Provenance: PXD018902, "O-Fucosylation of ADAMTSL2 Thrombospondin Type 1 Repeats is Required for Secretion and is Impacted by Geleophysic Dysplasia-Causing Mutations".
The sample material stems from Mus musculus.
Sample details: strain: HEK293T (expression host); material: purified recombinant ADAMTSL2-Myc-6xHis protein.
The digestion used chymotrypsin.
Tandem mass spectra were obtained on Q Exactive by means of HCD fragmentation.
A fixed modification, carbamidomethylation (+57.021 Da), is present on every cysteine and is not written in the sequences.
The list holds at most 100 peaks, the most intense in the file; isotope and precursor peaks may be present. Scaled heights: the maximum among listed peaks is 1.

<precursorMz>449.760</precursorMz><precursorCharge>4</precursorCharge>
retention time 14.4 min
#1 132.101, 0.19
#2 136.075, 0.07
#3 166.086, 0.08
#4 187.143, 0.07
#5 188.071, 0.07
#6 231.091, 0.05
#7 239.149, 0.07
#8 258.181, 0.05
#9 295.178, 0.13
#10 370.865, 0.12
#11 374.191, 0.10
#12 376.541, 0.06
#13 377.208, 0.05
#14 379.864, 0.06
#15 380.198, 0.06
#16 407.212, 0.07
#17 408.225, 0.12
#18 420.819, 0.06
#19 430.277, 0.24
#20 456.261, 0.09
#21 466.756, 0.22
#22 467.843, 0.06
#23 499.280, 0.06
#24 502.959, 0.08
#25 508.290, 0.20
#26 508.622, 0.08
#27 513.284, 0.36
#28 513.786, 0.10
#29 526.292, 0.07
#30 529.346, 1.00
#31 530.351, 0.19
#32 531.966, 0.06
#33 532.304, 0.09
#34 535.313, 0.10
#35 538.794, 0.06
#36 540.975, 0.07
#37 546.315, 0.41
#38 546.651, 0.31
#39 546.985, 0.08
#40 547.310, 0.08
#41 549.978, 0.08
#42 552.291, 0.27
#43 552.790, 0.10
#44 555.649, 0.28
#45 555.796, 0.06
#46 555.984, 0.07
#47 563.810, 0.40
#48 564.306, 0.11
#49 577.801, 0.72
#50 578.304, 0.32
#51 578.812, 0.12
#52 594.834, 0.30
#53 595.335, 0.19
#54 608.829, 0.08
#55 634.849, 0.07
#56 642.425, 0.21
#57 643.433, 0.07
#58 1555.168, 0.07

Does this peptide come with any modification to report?
No.

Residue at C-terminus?
Leucine or isoleucine (L/I)

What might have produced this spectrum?
REKNRQVNELVRAAL, probability 0.99

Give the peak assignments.
132.101 = y1, 430.277 = y4, 456.261 = b7++, 508.290 = b12+++, 508.622 = b12+++ iso1, 513.284 = b8++, 513.786 = b8++ iso1, 529.346 = y5, 530.351 = y5 iso1, 531.966 = b13+++, 532.304 = b13+++ iso1, 547.310 = y14+++, 555.649 = b14+++, 555.984 = b14+++ iso1, 577.801 = b9++, 578.304 = b9++ iso1, 642.425 = y6, 643.433 = y6 iso1

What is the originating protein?
Platelet-activating factor acetylhydrolase IB subunit alpha1 (Pafah1b3, Q61205), residues 150 to 164.

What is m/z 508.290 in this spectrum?
m/z 508.290 represents b12+++, namely the first 12 residues (REKNRQVNELVR), charge 3+.

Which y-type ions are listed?
y1, y4, y5, y6 and y14.

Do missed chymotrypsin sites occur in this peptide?
The missed-cleavage count is 1, with no cut after L10.